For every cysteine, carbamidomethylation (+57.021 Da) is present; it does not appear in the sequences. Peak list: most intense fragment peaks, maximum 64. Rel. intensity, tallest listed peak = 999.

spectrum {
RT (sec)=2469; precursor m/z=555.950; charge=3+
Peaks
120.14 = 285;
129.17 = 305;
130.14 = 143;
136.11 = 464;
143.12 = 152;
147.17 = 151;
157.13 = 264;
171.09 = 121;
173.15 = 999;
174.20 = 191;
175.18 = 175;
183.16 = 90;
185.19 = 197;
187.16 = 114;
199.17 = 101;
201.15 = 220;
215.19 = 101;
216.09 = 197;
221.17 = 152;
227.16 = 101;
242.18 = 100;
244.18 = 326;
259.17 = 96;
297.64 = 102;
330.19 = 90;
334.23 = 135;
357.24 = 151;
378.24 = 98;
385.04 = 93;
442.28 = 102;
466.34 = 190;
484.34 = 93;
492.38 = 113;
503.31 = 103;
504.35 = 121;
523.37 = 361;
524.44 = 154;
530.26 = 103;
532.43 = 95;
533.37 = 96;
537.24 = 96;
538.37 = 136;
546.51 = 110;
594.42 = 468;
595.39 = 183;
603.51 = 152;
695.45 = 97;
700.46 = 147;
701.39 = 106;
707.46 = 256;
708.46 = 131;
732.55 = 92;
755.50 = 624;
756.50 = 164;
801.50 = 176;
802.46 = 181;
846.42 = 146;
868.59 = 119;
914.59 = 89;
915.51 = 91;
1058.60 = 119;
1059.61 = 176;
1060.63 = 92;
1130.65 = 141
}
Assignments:
- y1 +R, 175.18
- y4 +PGH, 466.34
- y5 +G, 523.37
- y6 +A, 594.42
- y7 +L, 707.46
- y12 2+, 603.51
- b2 +AL, 185.19
- b8, 846.42
- a5, 504.35
- y5 isotope, 524.44
- y6 isotope, 595.39
- y7 isotope, 708.46
Interpretation: ALEM(ox)AADQLLAGPGHR
Confidence: confident, 99%
Mods: oxidation on M4
Bond coverage: 8 of 15
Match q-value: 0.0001
Organism: Exaiptasia diaphana
Order not fixed by the main ion series: A1-L2, E3-M4, A5-Q8, P13-H15

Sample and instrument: Species of origin: Exaiptasia diaphana. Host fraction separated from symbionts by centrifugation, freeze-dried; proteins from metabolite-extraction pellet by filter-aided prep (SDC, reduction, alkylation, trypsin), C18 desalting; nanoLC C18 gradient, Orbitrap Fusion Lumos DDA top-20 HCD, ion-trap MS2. Conditions of this sample: material: host tissue fraction (symbionts removed). The proteins underwent trypsin digestion. Setup: Orbitrap Fusion Lumos, HCD. Fragments were measured at unit resolution, so match them within 0.5 m/z.